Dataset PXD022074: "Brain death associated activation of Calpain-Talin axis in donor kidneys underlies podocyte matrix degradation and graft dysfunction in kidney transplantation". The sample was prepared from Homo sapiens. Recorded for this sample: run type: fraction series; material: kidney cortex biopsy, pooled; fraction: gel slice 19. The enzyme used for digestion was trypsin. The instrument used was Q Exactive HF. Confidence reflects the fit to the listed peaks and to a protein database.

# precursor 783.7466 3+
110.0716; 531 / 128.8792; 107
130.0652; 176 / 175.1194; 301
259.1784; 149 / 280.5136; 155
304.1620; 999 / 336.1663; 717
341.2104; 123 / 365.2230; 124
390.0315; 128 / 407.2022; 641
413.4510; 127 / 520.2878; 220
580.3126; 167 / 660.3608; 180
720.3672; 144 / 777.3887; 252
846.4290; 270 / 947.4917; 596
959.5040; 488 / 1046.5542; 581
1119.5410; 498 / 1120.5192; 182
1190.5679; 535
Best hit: [Formyl]-VAHALAEGLGVIAC[Carbamidomethyl]IGEKLDER (0.90)
PTMs: formylation on the N-terminus and carbamidomethylation on C14; Calculated monoisotopic mass: 2348.2158 Da; Precursor mass error: +0.9 ppm; Explained intensity: 83%; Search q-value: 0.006; Protein: Triosephosphate isomerase (TPI1, P60174); Position in protein: 114-135; Species: Homo sapiens; Measured neutral mass: 2348.218 Da; Residues whose order the peaks leave open: V1-H3, A6-E7, L9-G10, G16-E17, K18-D20
Annotation: y2+ = 304.1620, b3+ = 336.1663, b4+ = 407.2022, b10+ = 947.4917, b11+ = 1046.5542, y10+ = 1190.5679, imm. H = 110.0716, y9+ = 1119.5410, y8+ = 959.5040, y1+ = 175.1194, y7+ = 846.4290, b8+ = 777.3887, b5+ = 520.2878, y5+ = 660.3608, b7+ = 720.3672